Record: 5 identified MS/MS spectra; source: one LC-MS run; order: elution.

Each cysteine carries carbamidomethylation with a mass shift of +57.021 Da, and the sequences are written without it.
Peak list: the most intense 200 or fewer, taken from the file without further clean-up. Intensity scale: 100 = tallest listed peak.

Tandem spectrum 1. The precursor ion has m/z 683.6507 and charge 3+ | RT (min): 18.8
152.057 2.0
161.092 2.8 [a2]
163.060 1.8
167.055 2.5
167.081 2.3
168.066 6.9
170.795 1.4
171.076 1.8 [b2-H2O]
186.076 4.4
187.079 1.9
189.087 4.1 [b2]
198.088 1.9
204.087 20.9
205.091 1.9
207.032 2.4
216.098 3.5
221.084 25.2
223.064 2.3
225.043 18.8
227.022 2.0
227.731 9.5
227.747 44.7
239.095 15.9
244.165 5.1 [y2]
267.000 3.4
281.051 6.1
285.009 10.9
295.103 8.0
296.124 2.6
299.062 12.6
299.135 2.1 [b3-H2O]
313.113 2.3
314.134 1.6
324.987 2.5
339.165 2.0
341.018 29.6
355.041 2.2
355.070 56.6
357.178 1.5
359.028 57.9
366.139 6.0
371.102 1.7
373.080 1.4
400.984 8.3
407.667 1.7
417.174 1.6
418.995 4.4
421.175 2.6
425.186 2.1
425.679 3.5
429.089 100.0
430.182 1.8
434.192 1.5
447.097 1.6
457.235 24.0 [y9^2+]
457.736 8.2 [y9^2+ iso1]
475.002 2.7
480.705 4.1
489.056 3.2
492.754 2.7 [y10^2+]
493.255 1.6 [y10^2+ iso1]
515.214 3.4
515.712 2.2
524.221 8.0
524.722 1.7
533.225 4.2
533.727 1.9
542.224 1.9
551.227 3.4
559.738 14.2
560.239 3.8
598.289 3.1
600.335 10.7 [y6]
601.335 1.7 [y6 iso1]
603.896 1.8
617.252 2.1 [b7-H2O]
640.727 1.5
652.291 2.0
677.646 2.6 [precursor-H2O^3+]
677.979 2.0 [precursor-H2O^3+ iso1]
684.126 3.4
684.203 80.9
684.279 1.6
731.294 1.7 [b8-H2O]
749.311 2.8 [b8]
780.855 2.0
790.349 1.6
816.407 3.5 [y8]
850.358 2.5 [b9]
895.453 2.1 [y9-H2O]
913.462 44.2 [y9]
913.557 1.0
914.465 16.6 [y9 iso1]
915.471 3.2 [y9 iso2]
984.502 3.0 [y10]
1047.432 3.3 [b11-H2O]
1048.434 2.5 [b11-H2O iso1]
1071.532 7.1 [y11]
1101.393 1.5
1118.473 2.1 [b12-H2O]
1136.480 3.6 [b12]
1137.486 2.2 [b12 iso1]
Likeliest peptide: TSQGSSSNTQSAPSEPASTPK
Est. probability: 90%
Runners-up: none found
Monoisotopic mass: 2047.9294 Da
Explained intensity: 21%
Stretches of unproven order: T1-S2, Q3-N8, S14-E15, P16-T19, P20-K21

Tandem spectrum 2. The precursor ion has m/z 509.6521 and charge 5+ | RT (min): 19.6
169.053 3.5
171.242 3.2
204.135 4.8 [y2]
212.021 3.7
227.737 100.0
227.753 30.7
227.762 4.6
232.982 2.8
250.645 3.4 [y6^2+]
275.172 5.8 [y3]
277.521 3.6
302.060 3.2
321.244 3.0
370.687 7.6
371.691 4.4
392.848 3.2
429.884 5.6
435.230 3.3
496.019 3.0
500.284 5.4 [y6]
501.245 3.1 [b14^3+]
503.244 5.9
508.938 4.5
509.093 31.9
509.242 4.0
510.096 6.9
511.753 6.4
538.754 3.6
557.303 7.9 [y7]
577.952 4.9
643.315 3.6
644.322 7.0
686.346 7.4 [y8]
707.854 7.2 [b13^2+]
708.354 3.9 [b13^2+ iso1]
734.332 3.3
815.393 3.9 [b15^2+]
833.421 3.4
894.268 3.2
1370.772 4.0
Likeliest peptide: TEGHEEKPLPPAQSQTQEGGPAAGK
Est. probability: 90%
Runners-up: none found
Monoisotopic mass: 2543.2252 Da
Explained intensity: 16%
Stretches of unproven order: T1-Q13, T16-Q17, G20-A22, G24-K25

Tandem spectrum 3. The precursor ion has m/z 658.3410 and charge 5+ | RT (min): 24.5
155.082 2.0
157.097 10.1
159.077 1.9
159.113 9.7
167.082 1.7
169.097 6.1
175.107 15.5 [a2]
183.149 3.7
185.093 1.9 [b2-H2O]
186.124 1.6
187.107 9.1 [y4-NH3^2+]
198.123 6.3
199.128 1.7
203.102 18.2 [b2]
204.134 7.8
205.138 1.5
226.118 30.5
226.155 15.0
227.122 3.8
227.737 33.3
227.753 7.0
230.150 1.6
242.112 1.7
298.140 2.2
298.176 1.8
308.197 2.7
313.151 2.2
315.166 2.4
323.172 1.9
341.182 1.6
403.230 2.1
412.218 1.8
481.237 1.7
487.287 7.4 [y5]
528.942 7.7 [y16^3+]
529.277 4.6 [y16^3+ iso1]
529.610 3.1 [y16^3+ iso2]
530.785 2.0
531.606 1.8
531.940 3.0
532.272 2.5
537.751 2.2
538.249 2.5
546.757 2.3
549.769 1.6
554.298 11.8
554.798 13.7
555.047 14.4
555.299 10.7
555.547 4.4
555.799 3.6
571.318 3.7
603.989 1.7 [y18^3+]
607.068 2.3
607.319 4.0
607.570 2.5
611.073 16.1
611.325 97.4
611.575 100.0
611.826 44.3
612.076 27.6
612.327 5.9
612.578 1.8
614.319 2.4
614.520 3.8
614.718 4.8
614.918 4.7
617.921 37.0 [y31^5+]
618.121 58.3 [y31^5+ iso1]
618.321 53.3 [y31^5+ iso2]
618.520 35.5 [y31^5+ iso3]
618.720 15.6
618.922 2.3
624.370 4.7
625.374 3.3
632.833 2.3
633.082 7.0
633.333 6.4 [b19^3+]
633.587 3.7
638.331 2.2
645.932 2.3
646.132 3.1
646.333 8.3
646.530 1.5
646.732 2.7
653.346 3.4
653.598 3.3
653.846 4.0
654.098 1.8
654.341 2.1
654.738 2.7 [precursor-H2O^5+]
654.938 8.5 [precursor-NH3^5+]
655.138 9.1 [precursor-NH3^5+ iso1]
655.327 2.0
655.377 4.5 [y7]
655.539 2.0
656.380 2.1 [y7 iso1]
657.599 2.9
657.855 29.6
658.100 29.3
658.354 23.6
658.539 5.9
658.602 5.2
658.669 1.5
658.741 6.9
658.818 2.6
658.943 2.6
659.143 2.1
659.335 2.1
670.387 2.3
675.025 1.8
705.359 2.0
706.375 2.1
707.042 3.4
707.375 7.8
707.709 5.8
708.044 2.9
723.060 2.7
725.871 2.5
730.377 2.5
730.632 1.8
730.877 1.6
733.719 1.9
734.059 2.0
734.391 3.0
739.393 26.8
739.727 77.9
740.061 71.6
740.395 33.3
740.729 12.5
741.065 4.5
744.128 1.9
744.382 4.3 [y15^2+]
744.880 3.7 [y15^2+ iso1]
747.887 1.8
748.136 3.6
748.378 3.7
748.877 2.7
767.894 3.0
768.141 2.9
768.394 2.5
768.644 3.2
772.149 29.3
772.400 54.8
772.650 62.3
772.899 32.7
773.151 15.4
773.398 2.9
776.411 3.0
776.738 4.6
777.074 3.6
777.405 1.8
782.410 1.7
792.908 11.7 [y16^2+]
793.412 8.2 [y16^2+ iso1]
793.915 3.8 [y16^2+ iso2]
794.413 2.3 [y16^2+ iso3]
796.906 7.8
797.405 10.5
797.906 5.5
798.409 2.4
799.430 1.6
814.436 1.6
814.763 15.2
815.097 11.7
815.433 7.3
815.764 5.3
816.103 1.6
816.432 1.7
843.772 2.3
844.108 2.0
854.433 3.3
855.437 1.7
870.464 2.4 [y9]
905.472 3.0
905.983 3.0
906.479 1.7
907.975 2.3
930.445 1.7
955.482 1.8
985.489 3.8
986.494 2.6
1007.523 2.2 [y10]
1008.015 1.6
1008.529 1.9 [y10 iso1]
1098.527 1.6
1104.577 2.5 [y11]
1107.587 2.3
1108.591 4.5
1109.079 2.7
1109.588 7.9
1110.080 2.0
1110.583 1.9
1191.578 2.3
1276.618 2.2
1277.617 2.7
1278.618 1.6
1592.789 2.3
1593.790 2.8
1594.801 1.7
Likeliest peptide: TTPAENGVNHTATLAPKPPSQAPHSQPAPGSVK
Est. probability: 90%
Runners-up: none found
Monoisotopic mass: 3286.6695 Da
Explained intensity: 19%
Stretches of unproven order: P3-A15, P16-K17, S20-A22, S25-Q26, P27-A28, P29-K33
Further peaks fit a co-eluting peptide: VSPQPPLSTKPSTAEPRPPAGEAQGK (4+), giving y2 204.134, y4 403.230, b4 412.218, y5 532.272, y9 854.433, y11 1107.587, y16 1592.789

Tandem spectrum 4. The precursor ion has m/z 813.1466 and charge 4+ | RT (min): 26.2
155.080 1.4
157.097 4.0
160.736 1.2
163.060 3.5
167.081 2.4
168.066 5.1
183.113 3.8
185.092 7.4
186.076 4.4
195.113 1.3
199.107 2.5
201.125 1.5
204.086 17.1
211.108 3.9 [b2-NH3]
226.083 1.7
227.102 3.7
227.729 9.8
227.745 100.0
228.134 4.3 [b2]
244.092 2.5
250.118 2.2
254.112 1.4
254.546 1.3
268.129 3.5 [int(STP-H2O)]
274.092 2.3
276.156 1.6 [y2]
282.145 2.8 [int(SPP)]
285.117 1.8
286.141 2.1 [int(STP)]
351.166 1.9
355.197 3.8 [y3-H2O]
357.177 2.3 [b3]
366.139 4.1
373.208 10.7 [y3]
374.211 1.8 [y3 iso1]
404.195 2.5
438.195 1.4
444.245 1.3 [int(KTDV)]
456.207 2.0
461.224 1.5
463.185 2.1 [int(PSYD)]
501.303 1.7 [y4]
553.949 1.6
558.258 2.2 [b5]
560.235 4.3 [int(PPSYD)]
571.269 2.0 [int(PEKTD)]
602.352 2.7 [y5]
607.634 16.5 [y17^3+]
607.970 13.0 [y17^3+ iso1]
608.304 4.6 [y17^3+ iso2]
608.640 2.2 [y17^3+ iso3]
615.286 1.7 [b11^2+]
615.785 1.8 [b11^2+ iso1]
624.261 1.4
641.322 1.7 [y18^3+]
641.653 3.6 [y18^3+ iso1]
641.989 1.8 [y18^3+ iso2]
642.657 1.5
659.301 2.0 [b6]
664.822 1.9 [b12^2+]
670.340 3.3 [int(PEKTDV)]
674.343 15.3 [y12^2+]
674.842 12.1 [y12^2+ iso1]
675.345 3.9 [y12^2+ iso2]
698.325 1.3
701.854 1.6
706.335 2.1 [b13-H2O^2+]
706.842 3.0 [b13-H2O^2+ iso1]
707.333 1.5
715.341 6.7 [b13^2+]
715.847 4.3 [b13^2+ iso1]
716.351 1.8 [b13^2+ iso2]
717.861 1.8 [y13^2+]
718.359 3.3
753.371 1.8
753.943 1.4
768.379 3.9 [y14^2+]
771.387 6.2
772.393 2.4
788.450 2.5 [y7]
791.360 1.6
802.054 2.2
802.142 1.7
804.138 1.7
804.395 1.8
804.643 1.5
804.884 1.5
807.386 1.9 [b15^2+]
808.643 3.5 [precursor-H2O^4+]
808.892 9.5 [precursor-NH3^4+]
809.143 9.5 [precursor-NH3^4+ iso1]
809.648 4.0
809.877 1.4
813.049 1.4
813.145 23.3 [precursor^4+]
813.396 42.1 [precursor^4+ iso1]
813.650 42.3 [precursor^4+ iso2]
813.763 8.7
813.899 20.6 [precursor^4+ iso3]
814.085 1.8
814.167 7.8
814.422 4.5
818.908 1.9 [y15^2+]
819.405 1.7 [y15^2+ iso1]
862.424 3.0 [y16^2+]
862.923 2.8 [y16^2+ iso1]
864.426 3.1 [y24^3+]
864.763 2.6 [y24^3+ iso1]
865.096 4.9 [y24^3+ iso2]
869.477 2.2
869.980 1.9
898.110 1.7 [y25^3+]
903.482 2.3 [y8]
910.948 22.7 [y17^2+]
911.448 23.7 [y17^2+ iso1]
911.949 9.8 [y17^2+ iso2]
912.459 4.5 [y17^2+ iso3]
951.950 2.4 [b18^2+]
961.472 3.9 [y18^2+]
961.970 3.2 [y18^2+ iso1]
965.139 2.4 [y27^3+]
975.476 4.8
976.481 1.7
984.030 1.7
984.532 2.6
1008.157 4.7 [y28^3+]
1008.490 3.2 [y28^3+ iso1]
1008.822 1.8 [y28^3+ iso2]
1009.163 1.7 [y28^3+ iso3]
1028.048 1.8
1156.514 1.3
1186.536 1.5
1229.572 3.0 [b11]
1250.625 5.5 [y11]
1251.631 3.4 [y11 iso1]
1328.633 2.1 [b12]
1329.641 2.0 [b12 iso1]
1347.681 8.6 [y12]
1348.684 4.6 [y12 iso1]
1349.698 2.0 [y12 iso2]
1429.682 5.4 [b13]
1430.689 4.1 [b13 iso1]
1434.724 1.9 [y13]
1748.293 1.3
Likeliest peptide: LNENSTPEKTDVTPSTTSPPSYDSVTKPEK
Est. probability: 99%
Runners-up: none found
Monoisotopic mass: 3248.5572 Da
Explained intensity: 62%
Stretches of unproven order: L1-N2, N4-S5, P7-D11, P20-Y22, S24-V25, E29-K30

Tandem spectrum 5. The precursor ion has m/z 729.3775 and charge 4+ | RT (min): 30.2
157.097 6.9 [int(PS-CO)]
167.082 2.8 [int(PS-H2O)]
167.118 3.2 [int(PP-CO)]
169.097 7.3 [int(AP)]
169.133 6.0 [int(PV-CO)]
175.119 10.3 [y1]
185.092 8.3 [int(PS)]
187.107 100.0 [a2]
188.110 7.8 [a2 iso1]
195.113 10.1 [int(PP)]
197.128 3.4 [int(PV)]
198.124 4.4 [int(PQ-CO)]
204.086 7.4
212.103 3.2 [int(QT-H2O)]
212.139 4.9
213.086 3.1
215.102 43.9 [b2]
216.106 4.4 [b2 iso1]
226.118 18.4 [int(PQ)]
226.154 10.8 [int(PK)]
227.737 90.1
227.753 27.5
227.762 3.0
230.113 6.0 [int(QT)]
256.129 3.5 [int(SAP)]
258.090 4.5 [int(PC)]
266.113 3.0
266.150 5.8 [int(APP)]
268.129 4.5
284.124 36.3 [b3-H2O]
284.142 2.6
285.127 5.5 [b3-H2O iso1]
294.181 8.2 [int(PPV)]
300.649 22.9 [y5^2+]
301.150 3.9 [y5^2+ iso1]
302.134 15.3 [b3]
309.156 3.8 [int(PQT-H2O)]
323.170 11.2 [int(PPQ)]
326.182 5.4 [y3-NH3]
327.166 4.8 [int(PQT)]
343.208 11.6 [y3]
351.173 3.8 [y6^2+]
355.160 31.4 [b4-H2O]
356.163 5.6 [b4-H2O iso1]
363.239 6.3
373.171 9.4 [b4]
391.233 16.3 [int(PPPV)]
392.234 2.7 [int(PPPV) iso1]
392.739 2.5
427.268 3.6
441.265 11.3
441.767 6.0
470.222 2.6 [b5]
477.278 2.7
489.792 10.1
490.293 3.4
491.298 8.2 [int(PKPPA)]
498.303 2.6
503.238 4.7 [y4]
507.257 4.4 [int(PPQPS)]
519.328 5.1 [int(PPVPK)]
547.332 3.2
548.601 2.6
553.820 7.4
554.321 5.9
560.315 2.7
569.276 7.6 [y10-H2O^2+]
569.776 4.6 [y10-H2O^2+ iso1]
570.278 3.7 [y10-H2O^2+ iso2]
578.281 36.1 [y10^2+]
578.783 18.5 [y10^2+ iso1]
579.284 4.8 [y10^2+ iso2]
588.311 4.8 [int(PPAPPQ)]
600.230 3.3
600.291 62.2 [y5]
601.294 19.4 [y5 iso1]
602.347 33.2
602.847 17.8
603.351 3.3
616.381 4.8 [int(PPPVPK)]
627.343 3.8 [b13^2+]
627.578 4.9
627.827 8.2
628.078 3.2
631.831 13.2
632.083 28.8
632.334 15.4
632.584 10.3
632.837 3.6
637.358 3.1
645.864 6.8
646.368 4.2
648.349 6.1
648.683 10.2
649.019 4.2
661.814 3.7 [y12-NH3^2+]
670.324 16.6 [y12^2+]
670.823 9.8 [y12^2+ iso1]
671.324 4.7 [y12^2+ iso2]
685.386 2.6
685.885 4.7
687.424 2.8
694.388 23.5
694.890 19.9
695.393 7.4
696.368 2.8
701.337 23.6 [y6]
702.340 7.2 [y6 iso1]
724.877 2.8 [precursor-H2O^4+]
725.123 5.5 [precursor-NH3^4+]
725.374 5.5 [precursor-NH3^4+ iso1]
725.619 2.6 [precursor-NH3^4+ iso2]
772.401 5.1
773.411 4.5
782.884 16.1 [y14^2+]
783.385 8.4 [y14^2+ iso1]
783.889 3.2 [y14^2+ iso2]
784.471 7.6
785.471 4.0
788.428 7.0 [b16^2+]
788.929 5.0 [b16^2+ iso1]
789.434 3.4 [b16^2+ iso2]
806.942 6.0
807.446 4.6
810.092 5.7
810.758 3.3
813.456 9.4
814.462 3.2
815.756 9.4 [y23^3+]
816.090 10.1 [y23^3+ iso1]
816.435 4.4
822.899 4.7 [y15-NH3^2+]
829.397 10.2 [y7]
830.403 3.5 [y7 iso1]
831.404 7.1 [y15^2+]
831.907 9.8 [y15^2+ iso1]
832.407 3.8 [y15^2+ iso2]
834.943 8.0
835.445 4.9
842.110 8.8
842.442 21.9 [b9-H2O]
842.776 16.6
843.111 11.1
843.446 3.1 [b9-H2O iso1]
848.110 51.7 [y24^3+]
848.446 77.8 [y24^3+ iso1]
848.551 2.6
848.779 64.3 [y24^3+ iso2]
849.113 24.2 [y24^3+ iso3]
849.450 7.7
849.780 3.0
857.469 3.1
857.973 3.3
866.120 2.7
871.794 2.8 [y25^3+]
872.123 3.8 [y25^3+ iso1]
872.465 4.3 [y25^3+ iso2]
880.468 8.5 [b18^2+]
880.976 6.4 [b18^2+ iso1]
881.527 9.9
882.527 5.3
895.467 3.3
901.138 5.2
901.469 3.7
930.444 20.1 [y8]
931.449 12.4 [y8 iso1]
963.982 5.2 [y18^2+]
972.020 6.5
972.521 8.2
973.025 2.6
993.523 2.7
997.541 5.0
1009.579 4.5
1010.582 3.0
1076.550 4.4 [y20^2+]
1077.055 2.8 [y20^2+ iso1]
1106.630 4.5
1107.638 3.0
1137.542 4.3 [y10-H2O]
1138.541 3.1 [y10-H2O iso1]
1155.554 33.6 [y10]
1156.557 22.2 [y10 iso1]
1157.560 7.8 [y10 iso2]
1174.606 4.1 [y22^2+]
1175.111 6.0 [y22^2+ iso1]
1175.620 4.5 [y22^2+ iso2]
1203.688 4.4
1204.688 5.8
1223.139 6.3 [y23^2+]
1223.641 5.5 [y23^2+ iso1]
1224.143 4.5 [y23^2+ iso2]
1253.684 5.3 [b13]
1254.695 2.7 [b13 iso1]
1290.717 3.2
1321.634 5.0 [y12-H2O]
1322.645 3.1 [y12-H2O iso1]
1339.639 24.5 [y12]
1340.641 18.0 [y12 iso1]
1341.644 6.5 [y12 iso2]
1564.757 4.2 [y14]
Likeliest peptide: DVSAPPPVPKPPAPPQPSPQTQTPCPAR
Est. probability: 99%
Runners-up: none found
Monoisotopic mass: 2913.4807 Da
Explained intensity: 67%
Stretches of unproven order: D1-V2, P7-V8, P9-K10, P11-A13, P15-Q16, P17-S18, P19-Q20, P26-A27

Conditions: Proteins were subjected to digestion with trypsin. Peptides were fragmented with HCD.